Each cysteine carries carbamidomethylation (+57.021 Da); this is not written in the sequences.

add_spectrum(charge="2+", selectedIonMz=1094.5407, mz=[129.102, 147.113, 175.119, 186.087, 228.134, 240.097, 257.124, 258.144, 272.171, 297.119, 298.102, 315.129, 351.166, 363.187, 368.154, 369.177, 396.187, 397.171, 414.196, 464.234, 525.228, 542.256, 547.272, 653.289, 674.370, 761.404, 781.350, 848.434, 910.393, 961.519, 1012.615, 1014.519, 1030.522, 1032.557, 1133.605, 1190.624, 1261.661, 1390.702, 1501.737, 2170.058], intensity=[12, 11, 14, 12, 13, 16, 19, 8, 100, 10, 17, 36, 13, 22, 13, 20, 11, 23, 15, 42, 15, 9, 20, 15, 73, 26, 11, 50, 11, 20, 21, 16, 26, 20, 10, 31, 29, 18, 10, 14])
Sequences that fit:
- QGEVQQQEAGTAISSPITSEK (high)
Calculated mass: 2187.0655 Da
Mass error: +0.6 ppm
Backbone bonds with an ion: 16 of 20
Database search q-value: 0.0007
Measured neutral mass: 2187.067 Da
Peaks accounted for: {"y1-H2O": 129.102, "y1": 147.113, "b2": 186.087, "internal VQ": 228.134, "internal QQ": 257.124, "y2-H2O": 258.144, "b3-H2O": 297.119, "b3-NH3": 298.102, "b3": 315.129, "y3": 363.187, "b4-H2O": 396.187, "b4-NH3": 397.171, "b4": 414.196, "y4": 464.234, "b5-NH3": 525.228, "b5": 542.256, "b6-NH3": 653.289, "y6": 674.370, "y7": 761.404, "b7-NH3": 781.350, "y8": 848.434, "b8-NH3": 910.393, "y9": 961.519, "y10": 1032.557, "y11": 1133.605, "y12": 1190.624, "y13": 1261.661, "y14": 1390.702, "y15-NH3": 1501.737}

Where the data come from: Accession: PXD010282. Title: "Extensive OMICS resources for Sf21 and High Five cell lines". Organisms in this study: Spodoptera frugiperda and Trichoplusia ni. Experimental condition: strain: Sf21; material: cells; extract: tryptic peptides, high pH reversed-phase prefractionated; method: MaxQuant Andromeda peak list, HCD FTMS. Digestion protease: trypsin. Charge deconvolution was applied to those fragments whose charge was readable.